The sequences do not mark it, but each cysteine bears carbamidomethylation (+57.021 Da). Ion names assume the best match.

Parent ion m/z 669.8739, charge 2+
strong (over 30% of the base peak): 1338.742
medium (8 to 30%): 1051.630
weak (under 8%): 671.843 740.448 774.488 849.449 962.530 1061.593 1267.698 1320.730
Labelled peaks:
- y6, 740.448
- y8, 1051.630
- y10, 1267.698
- b7, 849.449
- b8, 962.530
- b9, 1061.593
- prec, 1338.742
Call: ASEPK[hydroxyisobutyryl]HLLVMK
Estimated probability: 40%
Other contenders: anything else - 60%

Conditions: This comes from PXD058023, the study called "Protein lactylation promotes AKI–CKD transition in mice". Biological source: Mus musculus. The sample: material: kidney. Peptides were produced with trypsin as the protease. Which instrument? timsTOF Pro. Fragment peaks have been charge-reduced to 1+ wherever their charge could be determined.